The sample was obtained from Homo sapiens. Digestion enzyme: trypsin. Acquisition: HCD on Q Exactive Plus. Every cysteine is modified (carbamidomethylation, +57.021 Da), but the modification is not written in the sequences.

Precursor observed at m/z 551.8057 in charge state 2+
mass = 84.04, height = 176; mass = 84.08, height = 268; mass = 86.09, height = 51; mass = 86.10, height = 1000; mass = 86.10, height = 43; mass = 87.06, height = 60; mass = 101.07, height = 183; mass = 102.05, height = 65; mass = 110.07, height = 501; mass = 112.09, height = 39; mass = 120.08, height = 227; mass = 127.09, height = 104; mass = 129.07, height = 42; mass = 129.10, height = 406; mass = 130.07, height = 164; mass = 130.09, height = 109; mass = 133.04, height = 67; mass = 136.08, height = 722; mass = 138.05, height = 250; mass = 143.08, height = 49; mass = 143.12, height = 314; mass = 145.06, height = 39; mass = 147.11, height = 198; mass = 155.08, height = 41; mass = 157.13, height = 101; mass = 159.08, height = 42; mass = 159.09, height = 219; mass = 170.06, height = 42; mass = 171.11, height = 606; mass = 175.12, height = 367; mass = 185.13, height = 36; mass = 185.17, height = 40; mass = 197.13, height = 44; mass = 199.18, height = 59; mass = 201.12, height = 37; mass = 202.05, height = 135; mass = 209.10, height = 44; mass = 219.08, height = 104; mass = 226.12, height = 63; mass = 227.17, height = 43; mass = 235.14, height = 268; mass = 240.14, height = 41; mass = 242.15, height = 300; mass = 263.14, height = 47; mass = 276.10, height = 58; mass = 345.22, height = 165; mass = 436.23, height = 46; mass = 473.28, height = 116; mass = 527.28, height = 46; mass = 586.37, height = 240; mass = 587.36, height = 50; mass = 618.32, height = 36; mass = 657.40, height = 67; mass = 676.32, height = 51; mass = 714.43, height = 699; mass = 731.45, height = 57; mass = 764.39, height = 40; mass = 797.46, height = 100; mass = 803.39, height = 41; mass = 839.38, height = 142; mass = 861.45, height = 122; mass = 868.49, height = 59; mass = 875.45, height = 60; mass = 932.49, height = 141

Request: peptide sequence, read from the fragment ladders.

Precursor record: m/z 551.8057 | charge 2+ | neutral mass 1101.597 Da.

y ladder as read from the C-terminus, with water plus a proton (19.018) as the base:
y1 175.12: +156.10 = R
y3 345.22: +170.10 = a gap, perhaps A + V, or G + L/I
y4 473.28: +128.06 = Q
y5 586.37: +113.09 = L/I
y6 657.40: +71.03 = A
y7 714.43: +57.03 = G
y8 861.45: +147.02 = M(+15.99)
y9 932.49: +71.04 = A
Mass difference, last y ion to MH+: 170.11 = a gap, perhaps A + V, or G + L/I

Here is the b series, read from the N-terminus and starting from a proton (1.007):
b2 171.11: +170.10 = a gap, perhaps A + V, or G + L/I
b3 242.15: +71.04 = A

Together the steps give <gap 170.10>AM(ox)GALQ<gap 170.10>R, with each open stretch written as its mass. Mass does not tell L from I, so L stands for either.

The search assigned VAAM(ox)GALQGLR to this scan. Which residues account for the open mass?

Gap 170.10 -> VA (170.106)
Gap 170.10 -> GL (170.106)
The peptide's calculated mass is 1101.596 Da.

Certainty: confident, 99%
Fragment annotation: 84.04 [imm(Q-NH3)]; 86.10 [imm(L/I)]; 101.07 [imm(Q)]; 112.09 [imm(R-NH3)]; 129.07 [internal GA]; 143.08 [internal AA]; 143.12 [a2]; 157.13 [internal AL-CO]; 171.11 [b2]; 175.12 [y1]; 185.13 [internal AL]; 219.08 [internal AM(ox)]; 242.15 [b3]; 276.10 [internal AM(ox)G]; 345.22 [y3]; 473.28 [y4]; 586.37 [y5]; 657.40 [y6]; 714.43 [y7]; 861.45 [y8]; 932.49 [y9]